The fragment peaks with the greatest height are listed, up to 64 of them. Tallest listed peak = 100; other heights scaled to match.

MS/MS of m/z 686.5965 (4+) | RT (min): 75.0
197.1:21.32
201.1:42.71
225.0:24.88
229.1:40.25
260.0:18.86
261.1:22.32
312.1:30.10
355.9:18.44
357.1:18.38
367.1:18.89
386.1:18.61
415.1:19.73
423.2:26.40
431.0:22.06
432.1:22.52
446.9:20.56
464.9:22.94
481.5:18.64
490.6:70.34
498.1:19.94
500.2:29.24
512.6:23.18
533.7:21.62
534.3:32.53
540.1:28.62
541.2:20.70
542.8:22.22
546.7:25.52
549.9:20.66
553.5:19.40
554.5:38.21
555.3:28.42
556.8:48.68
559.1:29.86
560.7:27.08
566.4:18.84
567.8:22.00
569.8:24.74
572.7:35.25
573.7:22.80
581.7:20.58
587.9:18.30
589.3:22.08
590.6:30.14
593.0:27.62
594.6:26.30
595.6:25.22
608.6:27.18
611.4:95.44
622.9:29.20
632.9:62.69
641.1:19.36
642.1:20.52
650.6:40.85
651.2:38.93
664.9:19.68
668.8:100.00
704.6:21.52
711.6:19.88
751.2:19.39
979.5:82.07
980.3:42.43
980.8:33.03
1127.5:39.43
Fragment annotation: none
Peptide call: unknown

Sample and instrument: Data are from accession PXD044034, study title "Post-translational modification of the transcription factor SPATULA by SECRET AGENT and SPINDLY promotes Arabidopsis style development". Biological source: Arabidopsis thaliana. The study asks how the O-glycosyltransferases SECRET AGENT (O-GlcNAc) and SPINDLY (O-fucose) modify the transcription factor SPATULA during Arabidopsis style development. SPT–sYFP was immunoprecipitated from young inflorescences of a complementation line and of sec-5 and spy-3 mutant backgrounds, gel-separated, and the SPT band analysed for glycosylated N-terminal peptides; in vitro glycosylation assays were also analysed. Sample conditions: material: inflorescence. enzyme=trypsin. Data were collected with HCD fragmentation on Orbitrap Fusion. Fragment masses are of low resolution, good to about 0.5 m/z.